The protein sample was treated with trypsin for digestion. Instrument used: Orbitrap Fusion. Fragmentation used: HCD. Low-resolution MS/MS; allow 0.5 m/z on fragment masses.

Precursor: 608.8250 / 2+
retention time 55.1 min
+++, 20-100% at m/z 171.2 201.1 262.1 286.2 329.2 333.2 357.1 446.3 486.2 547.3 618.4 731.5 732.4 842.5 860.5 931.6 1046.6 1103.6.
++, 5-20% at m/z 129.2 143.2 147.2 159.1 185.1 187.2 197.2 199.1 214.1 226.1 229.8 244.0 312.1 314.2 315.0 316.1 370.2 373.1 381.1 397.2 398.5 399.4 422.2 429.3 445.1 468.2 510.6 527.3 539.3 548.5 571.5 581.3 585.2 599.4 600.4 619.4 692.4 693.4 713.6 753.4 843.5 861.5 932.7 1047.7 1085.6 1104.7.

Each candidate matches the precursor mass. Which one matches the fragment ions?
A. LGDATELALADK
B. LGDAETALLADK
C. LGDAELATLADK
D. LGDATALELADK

Choose C, LGDAELATLADK.

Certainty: 0.99
Peaks accounted for: 147.2 -> y1, 262.1 -> y2, 333.2 -> y3, 446.3 -> y4, 547.3 -> y5, 618.4 -> y6, 731.5 -> y7, 860.5 -> y8, 931.6 -> y9, 1046.6 -> y10, 1103.6 -> y11, 171.2 -> b2, 286.2 -> b3, 357.1 -> b4, 486.2 -> b5, 599.4 -> b6, 129.2 -> y1-H2O, 316.1 -> y3-NH3, 429.3 -> y4-NH3, 842.5 -> y8-H2O, 1085.6 -> y11-H2O, 468.2 -> b5-H2O, 581.3 -> b6-H2O, 753.4 -> b8-H2O, 143.2 -> a2, 329.2 -> a4, 548.5 -> y5 isotope, 619.4 -> y6 isotope, 732.4 -> y7 isotope, 861.5 -> y8 isotope, 932.7 -> y9 isotope, 1047.7 -> y10 isotope, 1104.7 -> y11 isotope